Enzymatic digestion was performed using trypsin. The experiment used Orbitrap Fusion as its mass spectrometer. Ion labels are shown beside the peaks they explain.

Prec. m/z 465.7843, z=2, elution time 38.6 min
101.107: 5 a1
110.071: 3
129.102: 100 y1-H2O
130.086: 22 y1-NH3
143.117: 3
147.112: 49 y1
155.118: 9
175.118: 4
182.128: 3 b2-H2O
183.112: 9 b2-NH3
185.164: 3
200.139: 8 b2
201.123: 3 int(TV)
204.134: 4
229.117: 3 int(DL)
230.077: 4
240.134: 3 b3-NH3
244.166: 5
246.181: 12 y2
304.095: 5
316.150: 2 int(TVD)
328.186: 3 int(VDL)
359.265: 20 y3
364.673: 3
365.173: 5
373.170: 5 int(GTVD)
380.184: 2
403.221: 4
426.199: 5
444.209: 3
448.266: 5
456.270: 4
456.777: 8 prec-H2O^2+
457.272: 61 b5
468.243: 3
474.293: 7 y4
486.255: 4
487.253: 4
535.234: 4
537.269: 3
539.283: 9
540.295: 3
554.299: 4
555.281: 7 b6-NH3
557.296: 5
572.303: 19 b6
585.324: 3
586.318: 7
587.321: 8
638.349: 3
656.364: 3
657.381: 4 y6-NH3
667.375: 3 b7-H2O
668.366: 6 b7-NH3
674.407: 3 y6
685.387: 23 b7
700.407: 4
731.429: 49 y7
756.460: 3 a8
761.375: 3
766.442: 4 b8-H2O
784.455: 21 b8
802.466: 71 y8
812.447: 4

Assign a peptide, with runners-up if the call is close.
KAGTVDLVK (0.99)

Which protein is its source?
Galactokinase (ABID13_001014, A0A3E2VLC4, Enterocloster citroniae), residues 120 to 128 (shared; other genes: 1).

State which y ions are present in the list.
y1, y2, y3, y4, y6, y7 and y8.

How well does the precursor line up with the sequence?
A theoretical m/z of 465.7846 puts the error at -0.6 ppm.